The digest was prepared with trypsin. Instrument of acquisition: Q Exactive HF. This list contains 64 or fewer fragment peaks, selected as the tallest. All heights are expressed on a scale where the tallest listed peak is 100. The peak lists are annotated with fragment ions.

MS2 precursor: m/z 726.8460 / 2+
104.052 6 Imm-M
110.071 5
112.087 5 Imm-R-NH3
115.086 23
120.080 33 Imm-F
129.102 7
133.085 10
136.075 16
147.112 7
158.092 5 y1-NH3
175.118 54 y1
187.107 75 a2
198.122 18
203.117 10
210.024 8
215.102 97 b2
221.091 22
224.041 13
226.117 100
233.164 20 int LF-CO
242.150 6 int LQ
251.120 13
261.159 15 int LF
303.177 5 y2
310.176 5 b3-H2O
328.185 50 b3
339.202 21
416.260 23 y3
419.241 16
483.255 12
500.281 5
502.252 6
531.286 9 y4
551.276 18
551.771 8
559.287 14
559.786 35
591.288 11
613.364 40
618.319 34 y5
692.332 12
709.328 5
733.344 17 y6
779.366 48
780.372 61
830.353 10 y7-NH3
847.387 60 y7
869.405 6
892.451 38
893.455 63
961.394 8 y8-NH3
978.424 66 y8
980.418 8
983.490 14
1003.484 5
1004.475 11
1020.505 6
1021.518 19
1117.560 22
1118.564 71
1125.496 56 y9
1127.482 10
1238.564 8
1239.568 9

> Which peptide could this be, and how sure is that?
DVLFMNDSDLQR
Match probability: 0.99
Probably co-isolated: YGIPQISTGDMLR/2 at m/z 725.87, with 221.091 = b2, 419.241 = y3, 559.287 = b5, 591.288 = y5, 692.332 = y6, 779.366 = y7, 892.451 = y8, 1020.505 = y9, 1117.560 = y10